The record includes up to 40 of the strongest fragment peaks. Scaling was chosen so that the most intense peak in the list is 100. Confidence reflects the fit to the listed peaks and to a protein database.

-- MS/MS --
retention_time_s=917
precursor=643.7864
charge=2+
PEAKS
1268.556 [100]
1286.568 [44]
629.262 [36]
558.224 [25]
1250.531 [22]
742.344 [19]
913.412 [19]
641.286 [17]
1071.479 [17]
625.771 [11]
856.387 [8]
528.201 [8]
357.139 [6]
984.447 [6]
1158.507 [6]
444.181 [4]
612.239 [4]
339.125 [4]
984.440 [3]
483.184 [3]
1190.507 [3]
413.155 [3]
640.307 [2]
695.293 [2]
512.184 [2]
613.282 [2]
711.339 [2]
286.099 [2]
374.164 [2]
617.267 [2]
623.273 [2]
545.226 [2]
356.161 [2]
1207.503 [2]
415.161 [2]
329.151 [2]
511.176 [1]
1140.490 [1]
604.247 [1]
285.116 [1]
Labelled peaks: 329.151: y3; 444.181: y4; 558.224: y5; 629.262: y6; 742.344: y7; 856.387: y8; 913.412: y9; 984.447: y10; 1071.479: y11; 1158.507: y12; 374.164: b4; 545.226: b6; 612.239: y6-NH3; 1140.490: y12-H2O; 285.116: b3-H2O; 286.099: b3-NH3; 357.139: b4-NH3; 528.201: b6-NH3; 640.307: b7-H2O; 641.286: b7-NH3; 711.339: b8-H2O; 1286.568: prec
Peptide candidates: {"QSSAGNLANDN(-17.03)GR": "likely, 65%", "QSSAGNLAN(-17.03)DNGR": "long shot, 5%", "another sequence or form": "long shot, 30%"}

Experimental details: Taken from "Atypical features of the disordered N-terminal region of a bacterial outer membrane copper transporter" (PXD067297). Species of origin: Caulobacter vibrioides NA1000. Sample conditions: strain: NA1000; medium: PYE. The protease used was trypsin. Spectra from timsTOF Pro.